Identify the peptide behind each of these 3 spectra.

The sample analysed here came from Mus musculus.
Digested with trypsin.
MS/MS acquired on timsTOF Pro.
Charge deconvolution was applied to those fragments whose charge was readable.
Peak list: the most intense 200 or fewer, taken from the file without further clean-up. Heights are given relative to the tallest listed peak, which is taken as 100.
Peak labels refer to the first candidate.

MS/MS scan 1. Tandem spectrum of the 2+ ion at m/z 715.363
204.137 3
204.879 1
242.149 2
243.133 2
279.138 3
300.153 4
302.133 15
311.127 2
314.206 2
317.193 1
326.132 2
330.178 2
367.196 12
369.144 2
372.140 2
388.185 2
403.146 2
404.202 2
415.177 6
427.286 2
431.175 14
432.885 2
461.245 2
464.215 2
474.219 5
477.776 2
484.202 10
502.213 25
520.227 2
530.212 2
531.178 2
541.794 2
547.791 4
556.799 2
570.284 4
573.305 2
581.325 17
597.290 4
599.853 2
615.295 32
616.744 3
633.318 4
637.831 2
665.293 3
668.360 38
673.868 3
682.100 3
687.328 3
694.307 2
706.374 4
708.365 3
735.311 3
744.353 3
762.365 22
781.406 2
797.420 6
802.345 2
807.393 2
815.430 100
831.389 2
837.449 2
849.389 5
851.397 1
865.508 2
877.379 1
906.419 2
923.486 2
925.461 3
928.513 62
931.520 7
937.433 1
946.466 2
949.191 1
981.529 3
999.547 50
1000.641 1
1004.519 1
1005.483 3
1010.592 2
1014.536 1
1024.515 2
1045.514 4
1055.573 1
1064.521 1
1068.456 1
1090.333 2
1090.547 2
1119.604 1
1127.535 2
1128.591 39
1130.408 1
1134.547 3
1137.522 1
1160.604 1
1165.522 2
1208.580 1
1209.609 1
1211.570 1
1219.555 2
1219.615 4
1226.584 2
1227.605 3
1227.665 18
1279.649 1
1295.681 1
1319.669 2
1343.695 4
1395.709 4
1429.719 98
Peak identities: 204.137 -> y2 +GK | 367.196 -> y3 +Y | 581.325 -> y4 +K[+86.0368] | 668.360 -> y5 +S | 815.430 -> y6 +F | 928.513 -> y7 +I | 999.547 -> y8 +A | 1128.591 -> y9 +E | 1227.665 -> y10 +V | 302.133 -> b3 +SDV | 431.175 -> b4 +E | 502.213 -> b5 +A | 615.295 -> b6 +I | 762.365 -> b7 +F | 849.389 -> b8 +S | 1226.584 -> b10 +K[+86.0368]Y | 797.420 -> y6-H2O | 981.529 -> y8-H2O | 484.202 -> b5-H2O | 597.290 -> b6-H2O | 744.353 -> b7-H2O | 831.389 -> b8-H2O | 1045.514 -> b9-H2O | 1208.580 -> b10-H2O | 474.219 -> a5 | 1429.719 -> precursor | 300.153 -> internal VEA
Plausible peptides: {"SDVEAIFSK[+86.0368]YGK": "90%"}

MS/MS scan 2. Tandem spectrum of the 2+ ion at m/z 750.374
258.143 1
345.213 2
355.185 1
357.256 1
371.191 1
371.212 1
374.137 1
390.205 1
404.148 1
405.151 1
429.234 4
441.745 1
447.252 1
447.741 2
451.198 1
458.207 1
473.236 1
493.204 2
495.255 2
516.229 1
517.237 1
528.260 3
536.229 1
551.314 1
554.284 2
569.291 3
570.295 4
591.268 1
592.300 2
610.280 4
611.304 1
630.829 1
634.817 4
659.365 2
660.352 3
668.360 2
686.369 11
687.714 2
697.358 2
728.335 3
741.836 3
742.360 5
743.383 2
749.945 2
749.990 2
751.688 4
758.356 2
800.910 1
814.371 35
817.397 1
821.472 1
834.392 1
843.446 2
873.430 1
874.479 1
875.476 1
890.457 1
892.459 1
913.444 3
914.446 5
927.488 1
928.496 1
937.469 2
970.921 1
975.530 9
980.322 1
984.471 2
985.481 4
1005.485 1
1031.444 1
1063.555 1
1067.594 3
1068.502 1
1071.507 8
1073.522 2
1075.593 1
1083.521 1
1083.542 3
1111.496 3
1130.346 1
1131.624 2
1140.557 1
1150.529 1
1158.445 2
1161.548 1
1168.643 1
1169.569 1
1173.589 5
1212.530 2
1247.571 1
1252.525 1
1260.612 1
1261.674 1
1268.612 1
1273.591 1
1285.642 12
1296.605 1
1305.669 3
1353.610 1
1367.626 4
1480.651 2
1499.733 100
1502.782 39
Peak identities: 495.255 -> y4 | 610.280 -> y5 +D | 814.371 -> y7 +GF | 913.444 -> y8 +V | 984.471 -> y9 +A | 1071.507 -> y10 +S | 1285.642 -> y11 +K[+86.0368] | 429.234 -> b3 +VDK[+86.0368] | 686.369 -> b6 +SAV | 743.383 -> b7 +G | 890.457 -> b8 +F | 1005.485 -> b9 +D | 1296.605 -> b11 +YQ | 1268.612 -> y11-NH3 | 634.817 -> y11-NH3²⁺ | 569.291 -> b5-H2O | 668.360 -> b6-H2O | 873.430 -> b8-NH3 | 1150.529 -> b10-H2O | 1499.733 -> precursor | 258.143 -> internal SAV
Plausible peptides: {"VDK[+86.0368]SAVGFDYQGK": "90%"}

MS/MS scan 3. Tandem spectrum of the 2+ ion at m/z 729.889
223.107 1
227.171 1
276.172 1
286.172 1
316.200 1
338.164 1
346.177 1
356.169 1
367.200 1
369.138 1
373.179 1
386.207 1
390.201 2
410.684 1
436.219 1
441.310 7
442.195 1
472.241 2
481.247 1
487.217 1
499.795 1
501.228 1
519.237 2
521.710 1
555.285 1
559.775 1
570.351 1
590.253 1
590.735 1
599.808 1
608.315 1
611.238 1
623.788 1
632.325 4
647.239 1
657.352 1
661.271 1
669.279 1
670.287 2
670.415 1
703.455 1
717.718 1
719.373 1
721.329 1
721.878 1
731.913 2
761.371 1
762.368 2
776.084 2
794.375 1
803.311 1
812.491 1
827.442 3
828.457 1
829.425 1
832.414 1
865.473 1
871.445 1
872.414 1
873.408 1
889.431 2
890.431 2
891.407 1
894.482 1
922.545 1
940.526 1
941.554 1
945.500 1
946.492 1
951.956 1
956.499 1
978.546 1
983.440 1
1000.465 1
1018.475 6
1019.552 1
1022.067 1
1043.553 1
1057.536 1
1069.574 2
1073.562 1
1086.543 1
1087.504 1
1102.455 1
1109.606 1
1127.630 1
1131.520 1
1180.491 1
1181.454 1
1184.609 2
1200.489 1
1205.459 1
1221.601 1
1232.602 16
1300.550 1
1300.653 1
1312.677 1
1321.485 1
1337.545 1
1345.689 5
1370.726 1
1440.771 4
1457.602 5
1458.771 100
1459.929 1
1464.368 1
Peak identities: 390.201 -> y3 +DQK | 519.237 -> y4 +E | 632.325 -> y5 +I | 761.371 -> y6 +E | 889.431 -> y7 +Q | 1018.475 -> y8 +E | 1232.602 -> y9 +K[+86.0368] | 1345.689 -> y10 +L | 441.310 -> b3 +LLK[+86.0368] | 570.351 -> b4 +E | 827.442 -> b6 +QE | 940.526 -> b7 +I | 1069.574 -> b8 +E | 1184.609 -> b9 +D | 1312.677 -> b10 +Q | 373.179 -> y3-NH3 | 501.228 -> y4-H2O | 872.414 -> y7-NH3 | 436.219 -> y7-H2O²⁺ | 1000.465 -> y8-H2O | 1458.771 -> precursor | 472.241 -> internal K[+86.0368]EQ | 890.431 -> y7+i
Plausible peptides: {"LLK[+86.0368]EQEIEDQK": "90%"}